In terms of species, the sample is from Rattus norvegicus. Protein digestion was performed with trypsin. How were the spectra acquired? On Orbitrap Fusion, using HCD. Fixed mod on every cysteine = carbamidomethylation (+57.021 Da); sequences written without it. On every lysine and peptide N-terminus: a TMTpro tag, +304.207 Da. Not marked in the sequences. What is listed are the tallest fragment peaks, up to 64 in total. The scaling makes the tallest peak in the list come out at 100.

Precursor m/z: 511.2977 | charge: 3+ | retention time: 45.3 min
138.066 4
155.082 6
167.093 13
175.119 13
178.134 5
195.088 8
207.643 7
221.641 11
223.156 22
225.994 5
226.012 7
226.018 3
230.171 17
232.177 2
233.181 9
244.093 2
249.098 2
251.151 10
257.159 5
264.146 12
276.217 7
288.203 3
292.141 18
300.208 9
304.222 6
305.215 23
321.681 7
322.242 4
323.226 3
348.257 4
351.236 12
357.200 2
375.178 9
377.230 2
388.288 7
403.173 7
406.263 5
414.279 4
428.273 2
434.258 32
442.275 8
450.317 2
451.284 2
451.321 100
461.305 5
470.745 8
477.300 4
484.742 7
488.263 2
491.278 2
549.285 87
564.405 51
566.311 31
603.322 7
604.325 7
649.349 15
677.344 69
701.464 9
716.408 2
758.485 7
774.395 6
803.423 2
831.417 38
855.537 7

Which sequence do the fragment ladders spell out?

Since the precursor at m/z 511.2977 has charge 3+, its neutral mass is 1530.871 Da.

We read the y series from the C-terminus, starting from water plus a proton (19.018):
y1 451.321: +432.303 = K(+304.21)
y2 564.405: +113.084 = L/I
y3 701.464: +137.059 = H
y4 758.485: +57.021 = G
y5 855.537: +97.052 = P
Remainder from the last y ion to MH+: 676.34 = residues not identified by this step

b-ion series, N-terminus onward, starting at 1.007 (a proton):
b1 434.258: +433.251 = E with the terminal +304.21
b2 549.285: +115.027 = D
b3 677.344: +128.059 = Q
b4 774.395: +97.051 = P
b5 831.417: +57.022 = G
Last b -> MH+ - H2O (whole peptide): 682.45 = residues not identified by this step

The assignment is EDQPGHIK, and calculation gives its mass as 1530.865 Da. Telling L from I takes more than these masses.

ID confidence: very high
Fragment ions:
155.082	PG internal
167.093	GH-CO internal
195.088	GH internal
223.156	HI-CO internal
244.093	DQ internal
251.151	HI internal
292.141	PGH internal
305.215	cleaved tag
351.236	y(3)++
406.263	a(1)
428.273	y(5)++
434.258	b(1)
451.321	y(1)
484.742	b(6)++
549.285	b(2)
564.405	y(2)
649.349	a(3)
677.344	b(3)
701.464	y(3)
758.485	y(4)
774.395	b(4)
803.423	a(5)
831.417	b(5)
855.537	y(5)